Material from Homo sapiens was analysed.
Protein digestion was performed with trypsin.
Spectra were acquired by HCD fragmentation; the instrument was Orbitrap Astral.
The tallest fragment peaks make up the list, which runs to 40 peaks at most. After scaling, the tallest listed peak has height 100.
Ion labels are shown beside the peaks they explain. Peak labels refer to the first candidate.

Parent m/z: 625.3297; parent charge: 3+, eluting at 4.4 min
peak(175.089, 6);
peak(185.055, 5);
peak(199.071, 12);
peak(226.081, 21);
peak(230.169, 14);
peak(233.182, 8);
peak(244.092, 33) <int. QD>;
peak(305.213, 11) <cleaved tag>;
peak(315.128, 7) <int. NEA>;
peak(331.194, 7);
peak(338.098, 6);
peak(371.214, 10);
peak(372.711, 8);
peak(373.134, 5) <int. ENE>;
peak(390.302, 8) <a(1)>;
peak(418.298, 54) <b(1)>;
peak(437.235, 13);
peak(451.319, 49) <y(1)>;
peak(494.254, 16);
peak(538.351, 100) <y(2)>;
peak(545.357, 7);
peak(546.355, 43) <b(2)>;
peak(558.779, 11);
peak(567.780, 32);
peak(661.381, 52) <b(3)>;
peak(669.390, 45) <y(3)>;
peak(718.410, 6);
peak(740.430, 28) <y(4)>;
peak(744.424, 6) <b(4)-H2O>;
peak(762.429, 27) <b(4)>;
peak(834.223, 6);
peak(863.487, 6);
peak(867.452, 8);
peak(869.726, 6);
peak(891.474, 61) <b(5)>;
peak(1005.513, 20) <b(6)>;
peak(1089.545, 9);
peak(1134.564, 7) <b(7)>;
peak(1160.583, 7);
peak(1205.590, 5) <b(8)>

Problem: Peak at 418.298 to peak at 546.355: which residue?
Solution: That is a gap of 128.057, so it matches glutamine (Q) (residue mass 128.059).

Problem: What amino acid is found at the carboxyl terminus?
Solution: Lysine, symbol K.

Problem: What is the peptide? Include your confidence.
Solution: [TMTpro]-LQDTENEAMSK[TMTpro]
Conf.: almost certain
Next best: none close

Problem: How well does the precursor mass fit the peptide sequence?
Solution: The m/z calculates to 625.3322, so the error is -4.0 ppm.